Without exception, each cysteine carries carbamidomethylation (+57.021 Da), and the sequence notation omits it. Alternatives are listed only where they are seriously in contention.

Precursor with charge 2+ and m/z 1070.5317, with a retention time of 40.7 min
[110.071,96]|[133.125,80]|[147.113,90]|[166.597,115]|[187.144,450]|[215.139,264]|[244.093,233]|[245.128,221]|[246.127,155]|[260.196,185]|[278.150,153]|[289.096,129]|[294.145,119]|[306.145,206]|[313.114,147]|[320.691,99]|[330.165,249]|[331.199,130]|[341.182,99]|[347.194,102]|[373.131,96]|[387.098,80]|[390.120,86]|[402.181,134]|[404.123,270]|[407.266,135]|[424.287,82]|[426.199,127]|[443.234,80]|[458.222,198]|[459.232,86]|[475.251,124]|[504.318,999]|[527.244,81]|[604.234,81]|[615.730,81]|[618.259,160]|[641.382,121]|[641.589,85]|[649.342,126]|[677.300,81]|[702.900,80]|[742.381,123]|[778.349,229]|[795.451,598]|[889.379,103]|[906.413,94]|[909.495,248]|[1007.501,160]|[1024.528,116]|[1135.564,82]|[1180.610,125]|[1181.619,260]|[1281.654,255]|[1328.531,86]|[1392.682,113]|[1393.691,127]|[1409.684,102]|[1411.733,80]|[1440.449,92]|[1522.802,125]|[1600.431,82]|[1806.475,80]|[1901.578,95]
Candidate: TLDQCIQTGVDNPGHPFIK
Confidence in the match: firm
Monoisotopic mass: 2139.0419 Da
Precursor mass error: +3.2 ppm
Bonds covered: 14 of 18
Measured neutral mass: 2139.049 Da
Peak labels:
y4 504.318
y7 795.451
a2 187.144
int DQC 404.123
b2 215.139
y12 1281.654
b3 330.165
y8 909.495
int DQ 244.093
int PF 245.128
b4 458.222
y2 260.196
b5 618.259
y9-17 1007.501
y3 407.266
int QCI 402.181
int QC 289.096
int VDNP 426.199
y13-17 13C 1393.691
int PGHPFI 649.342
y11 1180.610
y14 1522.802
y5 641.382
y9 1024.528
y13-17 1392.682
imm(H) 110.071
y1 147.113

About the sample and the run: Organism(s): Homo sapiens. Which fragmentation method? HCD.